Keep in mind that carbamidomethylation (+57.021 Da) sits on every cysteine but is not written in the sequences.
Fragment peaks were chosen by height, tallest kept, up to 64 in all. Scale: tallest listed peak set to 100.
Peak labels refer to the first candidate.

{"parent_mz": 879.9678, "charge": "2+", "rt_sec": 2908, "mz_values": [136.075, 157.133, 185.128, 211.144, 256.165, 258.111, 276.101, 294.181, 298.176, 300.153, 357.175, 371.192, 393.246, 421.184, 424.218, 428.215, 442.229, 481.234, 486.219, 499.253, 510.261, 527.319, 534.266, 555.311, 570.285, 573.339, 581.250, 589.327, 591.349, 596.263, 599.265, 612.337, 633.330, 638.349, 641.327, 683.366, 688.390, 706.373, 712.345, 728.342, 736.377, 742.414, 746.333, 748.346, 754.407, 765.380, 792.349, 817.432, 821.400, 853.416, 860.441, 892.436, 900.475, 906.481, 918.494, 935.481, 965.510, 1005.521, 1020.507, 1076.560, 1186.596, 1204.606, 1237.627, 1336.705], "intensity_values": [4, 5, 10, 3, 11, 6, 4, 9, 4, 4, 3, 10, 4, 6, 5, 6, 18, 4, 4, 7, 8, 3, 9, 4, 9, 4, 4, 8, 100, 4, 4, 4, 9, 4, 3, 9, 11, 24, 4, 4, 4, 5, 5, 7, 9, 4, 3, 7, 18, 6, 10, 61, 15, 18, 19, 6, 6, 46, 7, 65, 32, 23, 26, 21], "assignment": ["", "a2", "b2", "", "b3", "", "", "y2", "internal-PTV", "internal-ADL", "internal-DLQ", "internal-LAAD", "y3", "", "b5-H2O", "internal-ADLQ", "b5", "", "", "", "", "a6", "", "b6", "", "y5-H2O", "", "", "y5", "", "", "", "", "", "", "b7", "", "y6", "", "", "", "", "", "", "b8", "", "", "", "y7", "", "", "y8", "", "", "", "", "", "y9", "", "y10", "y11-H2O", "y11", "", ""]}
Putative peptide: ALAADLQAIADDPTVFK
Est. probability: 98%
Mods: none; Chemical formula: C79H127N19O26; Theoretical neutral mass: 1757.9200 Da; Precursor error: +0.6 ppm; Explained intensity: 63%; Protein match: Uncharacterized protein (PPAR00522_LOCUS15349, A0A7S0VA47); Precursor neutral mass: 1757.921 Da

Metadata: The biological material was derived from Polytomella sp. SAG 198.80. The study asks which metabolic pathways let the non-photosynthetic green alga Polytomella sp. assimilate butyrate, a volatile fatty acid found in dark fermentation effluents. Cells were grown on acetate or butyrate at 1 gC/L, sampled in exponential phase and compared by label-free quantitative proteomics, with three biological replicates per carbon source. Experimental condition: strain: SAG 198.80; material: cells; medium: HBP medium with butyrate (1 gC/L); time: exponential growth phase. The peptides result from digestion with trypsin. Spectra were acquired on Q Exactive HF.